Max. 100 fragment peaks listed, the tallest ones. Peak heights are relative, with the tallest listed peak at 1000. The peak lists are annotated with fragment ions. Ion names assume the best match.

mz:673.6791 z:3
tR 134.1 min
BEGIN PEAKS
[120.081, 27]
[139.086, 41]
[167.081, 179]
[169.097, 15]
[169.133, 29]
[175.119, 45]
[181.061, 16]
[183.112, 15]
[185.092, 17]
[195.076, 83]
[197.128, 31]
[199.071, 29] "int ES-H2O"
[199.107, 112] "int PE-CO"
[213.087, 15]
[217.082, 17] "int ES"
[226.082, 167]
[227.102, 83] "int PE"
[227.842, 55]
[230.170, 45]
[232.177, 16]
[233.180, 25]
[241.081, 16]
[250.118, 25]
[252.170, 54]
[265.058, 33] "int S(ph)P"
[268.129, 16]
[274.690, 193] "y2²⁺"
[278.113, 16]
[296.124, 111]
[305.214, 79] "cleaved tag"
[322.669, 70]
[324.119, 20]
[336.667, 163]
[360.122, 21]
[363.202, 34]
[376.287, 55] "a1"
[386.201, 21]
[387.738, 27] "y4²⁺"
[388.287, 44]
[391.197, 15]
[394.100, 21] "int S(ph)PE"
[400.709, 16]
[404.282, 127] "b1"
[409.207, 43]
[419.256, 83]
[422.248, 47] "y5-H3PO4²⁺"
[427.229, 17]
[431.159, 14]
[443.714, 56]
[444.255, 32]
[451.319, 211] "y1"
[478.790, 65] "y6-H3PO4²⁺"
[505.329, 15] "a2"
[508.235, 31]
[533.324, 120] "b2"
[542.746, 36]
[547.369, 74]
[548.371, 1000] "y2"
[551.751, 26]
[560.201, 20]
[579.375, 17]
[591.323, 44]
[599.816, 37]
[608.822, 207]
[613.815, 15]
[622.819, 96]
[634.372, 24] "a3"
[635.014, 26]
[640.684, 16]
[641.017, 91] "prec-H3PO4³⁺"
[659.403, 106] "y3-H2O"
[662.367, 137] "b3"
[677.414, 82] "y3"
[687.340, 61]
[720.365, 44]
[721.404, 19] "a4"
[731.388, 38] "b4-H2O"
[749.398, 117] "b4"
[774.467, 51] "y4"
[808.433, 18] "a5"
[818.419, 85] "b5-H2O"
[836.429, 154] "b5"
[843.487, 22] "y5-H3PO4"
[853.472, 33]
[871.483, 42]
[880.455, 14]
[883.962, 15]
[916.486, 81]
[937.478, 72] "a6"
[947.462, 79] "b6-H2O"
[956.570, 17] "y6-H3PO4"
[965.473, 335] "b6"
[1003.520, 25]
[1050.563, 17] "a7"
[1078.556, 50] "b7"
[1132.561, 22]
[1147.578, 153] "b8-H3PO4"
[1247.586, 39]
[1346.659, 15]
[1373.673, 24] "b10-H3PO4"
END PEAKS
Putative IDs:
1) (tmtpro)-VEESSEIS(ph)PEPK(tmtpro) - 0.99
Mods: a TMTpro tag on the N-terminus, phosphorylation on S8 and a TMTpro tag on K12; Monoisotopic mass: 2018.0106 Da; Mass error: +2.4 ppm; Backbone bonds with an ion: 11 of 11; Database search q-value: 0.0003; Protein match: Ubiquitin carboxyl-terminal hydrolase 1 (USP1, O94782); Position in protein: 468-479

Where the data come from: Sample from Homo sapiens. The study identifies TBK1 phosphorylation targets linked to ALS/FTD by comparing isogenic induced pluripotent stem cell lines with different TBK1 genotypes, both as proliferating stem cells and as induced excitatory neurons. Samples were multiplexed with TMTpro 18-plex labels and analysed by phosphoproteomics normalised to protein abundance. Recorded for this sample: method: TMTpro 18-plex, Orbitrap HCD MS2. Protein digestion was performed with trypsin. Fragmented using HCD.